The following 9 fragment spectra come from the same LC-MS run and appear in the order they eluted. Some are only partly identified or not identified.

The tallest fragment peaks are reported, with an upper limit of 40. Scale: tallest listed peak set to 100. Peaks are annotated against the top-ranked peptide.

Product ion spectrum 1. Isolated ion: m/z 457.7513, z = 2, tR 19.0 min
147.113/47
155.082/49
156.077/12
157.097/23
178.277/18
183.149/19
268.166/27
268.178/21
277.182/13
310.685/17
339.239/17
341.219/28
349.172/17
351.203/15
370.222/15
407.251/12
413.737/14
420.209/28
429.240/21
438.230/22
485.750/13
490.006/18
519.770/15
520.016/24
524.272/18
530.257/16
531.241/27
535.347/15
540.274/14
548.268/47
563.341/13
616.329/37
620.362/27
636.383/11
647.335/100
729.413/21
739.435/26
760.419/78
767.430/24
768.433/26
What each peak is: 147.113: y1 +K; 341.219: y3 +PP; 616.329: y6 +TSS; 729.413: y7 +I; 413.737: y8++ +P; 157.097: a2
Interpretation: SPITSSPPK with an M+1 precursor - high
Modified residues: none; Intensity explained: 17%; Backbone bonds with an ion: 5 of 8

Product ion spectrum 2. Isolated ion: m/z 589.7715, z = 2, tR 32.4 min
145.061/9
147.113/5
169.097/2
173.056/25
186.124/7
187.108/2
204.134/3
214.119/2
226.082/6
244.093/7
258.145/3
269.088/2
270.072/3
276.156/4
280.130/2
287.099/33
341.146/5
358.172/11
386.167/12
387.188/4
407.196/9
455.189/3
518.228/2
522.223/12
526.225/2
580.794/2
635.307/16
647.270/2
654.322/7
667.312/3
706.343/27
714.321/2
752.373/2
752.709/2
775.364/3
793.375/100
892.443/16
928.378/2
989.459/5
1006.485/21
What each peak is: 147.113: y1 +K; 276.156: y2 +E; 407.196: y3 +M; 522.223: y4 +D; 635.307: y5 +L; 706.343: y6 +A; 793.375: y7 +S; 892.443: y8 +V; 1006.485: y9 +N; 173.056: b1 +(carb)-E; 287.099: b2 +N; 386.167: b3 +V; 258.145: y2-H2O; 775.364: y7-H2O; 989.459: y9-NH3; 269.088: b2-H2O; 270.072: b2-NH3; 455.189: b4-H2O; 526.225: b5-H2O; 145.061: a1; 358.172: a3; 169.097: int(VS-H2O); 186.124: int(NV-CO); 187.108: int(VS); 214.119: int(NV); 387.188: int(SALD)
Interpretation: (carb)-ENVSALDMEK - high
Modified residues: carbamylation on the N-terminus; Intensity explained: 88%; Backbone bonds with an ion: 9 of 9

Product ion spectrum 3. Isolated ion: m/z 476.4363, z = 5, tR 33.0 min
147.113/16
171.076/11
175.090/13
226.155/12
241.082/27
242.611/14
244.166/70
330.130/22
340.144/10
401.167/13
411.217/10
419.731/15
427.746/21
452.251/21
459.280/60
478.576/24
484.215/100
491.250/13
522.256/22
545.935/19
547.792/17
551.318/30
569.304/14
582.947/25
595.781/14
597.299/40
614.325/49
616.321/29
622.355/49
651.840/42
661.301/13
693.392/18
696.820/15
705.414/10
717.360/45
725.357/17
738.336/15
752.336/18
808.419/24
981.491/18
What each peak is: 147.113: y1 +K; 244.166: y2 +P; 981.491: y8; 491.250: y8++; 547.792: y9++ +L; 616.321: y10++ +H; 411.217: y10+++; 651.840: y11++ +A; 717.360: y12++ +M; 478.576: y12+++; 522.256: y13+++ +M; 545.935: y14+++ +A; 226.155: y2-H2O; 484.215: b4-H2O; 242.611: b4-H2O++; 597.299: b5-H2O; 725.357: b6-H2O; 340.144: int(MAH)
Interpretation: ESERLQAMMAHLHMRPSEPK - high
Modified residues: none; Intensity explained: 51%; Backbone bonds with an ion: 9 of 19

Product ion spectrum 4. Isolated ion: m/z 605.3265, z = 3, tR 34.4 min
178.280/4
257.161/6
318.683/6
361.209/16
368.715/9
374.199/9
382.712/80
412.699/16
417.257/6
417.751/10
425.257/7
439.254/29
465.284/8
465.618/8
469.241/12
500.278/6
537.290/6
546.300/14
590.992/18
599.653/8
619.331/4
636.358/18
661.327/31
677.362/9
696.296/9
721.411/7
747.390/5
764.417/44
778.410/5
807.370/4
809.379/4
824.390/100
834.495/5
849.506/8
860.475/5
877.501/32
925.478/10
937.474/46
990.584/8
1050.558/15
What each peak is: 417.257: y3 +NRK; 546.300: y4 +E; 661.327: y5 +D; 824.390: y6 +Y; 412.699: y6++; 937.474: y7 +I; 469.241: y7++; 1050.558: y8 +I; 537.290: b4; 636.358: b5 +V; 318.683: b5++; 764.417: b6 +Q; 382.712: b6++; 877.501: b7 +I; 439.254: b7++; 990.584: b8 +I; 807.370: y6-NH3; 619.331: b5-NH3; 747.390: b6-NH3; 374.199: b6-NH3++; 860.475: b7-NH3; 849.506: a7; 599.653: precursor-NH3+++
Interpretation: (carb)-HRSIVQIIYDENRK - low

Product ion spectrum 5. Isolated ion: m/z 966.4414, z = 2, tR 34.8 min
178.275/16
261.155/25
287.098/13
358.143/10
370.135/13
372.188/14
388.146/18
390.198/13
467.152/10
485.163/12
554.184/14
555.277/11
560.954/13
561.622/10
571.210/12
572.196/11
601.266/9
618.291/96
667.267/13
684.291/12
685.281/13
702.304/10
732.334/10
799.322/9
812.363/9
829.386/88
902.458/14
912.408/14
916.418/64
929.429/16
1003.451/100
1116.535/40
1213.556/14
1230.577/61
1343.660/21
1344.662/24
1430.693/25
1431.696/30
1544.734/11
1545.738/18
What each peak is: 261.155: y2 +NK; 390.198: y3 +E; 618.291: y5 +PM; 732.334: y6 +N; 829.386: y7 +P; 916.418: y8 +S; 1003.451: y9 +S; 1116.535: y10 +L; 1230.577: y11 +N; 1343.660: y12 +L; 1430.693: y13 +S; 1544.734: y14 +N; 287.098: b3 +N(deam)GN; 388.146: b4 +T; 702.304: b7 +NSL; 929.429: b9 +NL; 372.188: y3-H2O; 601.266: y5-NH3; 812.363: y7-NH3; 1213.556: y11-NH3; 370.135: b4-H2O; 485.163: b5-NH3; 571.210: b6-H2O; 572.196: b6-NH3; 684.291: b7-H2O; 685.281: b7-NH3; 799.322: b8-NH3; 912.408: b9-NH3; 358.143: int(PME); 1344.662: y12 isotope; 1431.696: y13 isotope; 1545.738: y14 isotope
Interpretation: N(deam)GNTNSLNLSSPNPMENK - moderate; else NGN(deam)TNSLNLSSPNPMENK - very low

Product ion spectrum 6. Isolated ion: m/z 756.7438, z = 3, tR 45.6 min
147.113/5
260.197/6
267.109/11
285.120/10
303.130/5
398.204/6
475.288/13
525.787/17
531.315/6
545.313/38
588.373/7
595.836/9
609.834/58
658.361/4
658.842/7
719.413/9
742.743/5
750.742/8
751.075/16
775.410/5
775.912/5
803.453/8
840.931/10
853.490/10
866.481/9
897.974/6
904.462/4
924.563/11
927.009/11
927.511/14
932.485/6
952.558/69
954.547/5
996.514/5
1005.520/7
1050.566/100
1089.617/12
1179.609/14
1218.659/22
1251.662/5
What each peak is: 147.113: y1 +K; 260.197: y2 +L; 475.288: y4 +SQ; 588.373: y5 +I; 719.413: y6 +M; 866.481: y7 +F; 1050.566: y9 +PS; 525.787: y9++; 1179.609: y10 +E; 658.842: y11++ +H; 927.009: y16++; 303.130: b3 +(carb)-GTT; 853.490: b8; 952.558: b9 +V; 1089.617: b10 +H; 545.313: b10++; 1218.659: b11 +E; 609.834: b11++; 658.361: b12++ +P; 775.410: b14++ +SF; 840.931: b15++ +M; 285.120: b3-H2O; 398.204: b4-H2O; 932.485: b17-NH3++; 996.514: b18-NH3++; 924.563: a9; 750.742: precursor-H2O+++; 751.075: precursor-NH3+++; 267.109: int(HE); 775.912: b14++ isotope; 927.511: y16++ isotope
Interpretation: (carb)-GTTLPRIAVHEPSFMISQLK - moderate

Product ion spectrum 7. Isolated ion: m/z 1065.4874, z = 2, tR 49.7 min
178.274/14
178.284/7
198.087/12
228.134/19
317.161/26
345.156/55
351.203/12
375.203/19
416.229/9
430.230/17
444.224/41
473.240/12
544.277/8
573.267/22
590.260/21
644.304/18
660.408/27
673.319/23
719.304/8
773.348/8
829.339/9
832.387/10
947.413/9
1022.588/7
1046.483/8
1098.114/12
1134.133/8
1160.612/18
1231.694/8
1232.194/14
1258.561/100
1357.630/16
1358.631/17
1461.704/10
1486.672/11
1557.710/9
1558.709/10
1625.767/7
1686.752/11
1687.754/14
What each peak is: 430.230: y4; 590.260: y5 +C(cam); 719.304: y6 +E; 832.387: y7 +L; 947.413: y8 +D; 1046.483: y9 +V; 1258.561: y11 +PD; 1357.630: y12 +V; 1486.672: y13 +E; 1557.710: y14 +A; 1686.752: y15 +E; 198.087: b2 +(carb)-GP; 345.156: b3 +F; 444.224: b4 +V; 573.267: b5 +E; 644.304: b6 +A; 773.348: b7 +E; 317.161: a3; 416.229: a4; 473.240: int(PFVE); 544.277: int(PFVEA); 673.319: int(PFVEAE); 1358.631: y12 isotope; 1558.709: y14 isotope; 1687.754: y15 isotope
Interpretation: (carb)-GPFVEAEVPDVDLEC(cam)PDAK - high
Modified residues: carbamylation on the N-terminus and carbamidomethylation on C15; Intensity explained: 72%; Backbone bonds with an ion: 13 of 18

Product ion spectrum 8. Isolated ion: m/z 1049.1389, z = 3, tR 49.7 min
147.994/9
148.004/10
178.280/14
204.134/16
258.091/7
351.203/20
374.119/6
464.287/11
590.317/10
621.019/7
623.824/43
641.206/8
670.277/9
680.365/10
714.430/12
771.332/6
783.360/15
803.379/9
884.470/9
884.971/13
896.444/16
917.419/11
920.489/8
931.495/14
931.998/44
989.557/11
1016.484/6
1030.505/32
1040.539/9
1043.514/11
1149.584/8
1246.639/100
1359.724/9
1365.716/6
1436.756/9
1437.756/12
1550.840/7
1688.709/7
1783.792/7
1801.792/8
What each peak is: 204.134: y2 +GK; 351.203: y3 +F; 464.287: y4 +L; 714.430: y6 +HL; 989.557: y8 +FQ; 1149.584: y9 +C(cam); 1246.639: y10 +P; 623.824: y10++; 1359.724: y11 +L; 680.365: y11++; 803.379: b7; 917.419: b8 +N; 1030.505: b9 +L; 1688.709: b15-H3PO4; 1801.792: b16-H3PO4; 1016.484: precursor-H3PO4+++; 258.091: int(PC(cam)); 374.119: int(EDE); 670.277: int(PC(cam)FQH); 783.360: int(PC(cam)FQHL)
Interpretation: KLESSEENLS(ph)SEDEELPC(cam)FQHLLFGK - low; else KLESSEENLSS(ph)EDEELPC(cam)FQHLLFGK - low

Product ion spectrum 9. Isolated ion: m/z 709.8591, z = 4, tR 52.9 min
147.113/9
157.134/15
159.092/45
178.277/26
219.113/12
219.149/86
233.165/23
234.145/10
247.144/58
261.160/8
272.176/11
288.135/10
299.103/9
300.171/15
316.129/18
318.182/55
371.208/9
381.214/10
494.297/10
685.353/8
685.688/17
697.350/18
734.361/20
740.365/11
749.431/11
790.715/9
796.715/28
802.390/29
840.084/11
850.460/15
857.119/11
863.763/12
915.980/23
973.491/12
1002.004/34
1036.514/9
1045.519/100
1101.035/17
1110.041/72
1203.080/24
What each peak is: 147.113: y1 +K; 234.145: y2 +S; 381.214: y3 +F; 494.297: y4 +I; 749.431: y12++; 850.460: y14++ +SD; 915.980: y15++ +M; 973.491: y16++ +D; 1002.004: y17++ +G; 1045.519: y18++ +S; 697.350: y18+++; 1110.041: y19++ +E; 740.365: y19+++; 1203.080: y20++ +W; 802.390: y20+++; 840.084: y21+++ +L; 863.763: y22+++ +A; 247.144: b2 +VF; 318.182: b3 +A; 1036.514: y18-H2O++; 1101.035: y19-H2O++; 300.171: b3-H2O; 219.149: a2; 219.113: int(FA); 233.165: int(IF-CO); 261.160: int(IF); 288.135: int(WE-CO); 316.129: int(WE); 371.208: int(ALW); 159.092: imm. W
Interpretation: VFALWESGDMSDQHRQVLLEIFSK with an M+1 precursor - very high
Modified residues: none; Intensity explained: 83%; Backbone bonds with an ion: 14 of 23

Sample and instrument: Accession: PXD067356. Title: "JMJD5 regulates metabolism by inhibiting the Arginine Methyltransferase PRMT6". Species in the dataset: Homo sapiens and Mus musculus. The sample: genotype: JMJD5 catalytically dead mutant. Digestion protease: trypsin. MS2 spectra: HCD, acquired on Orbitrap Fusion Lumos.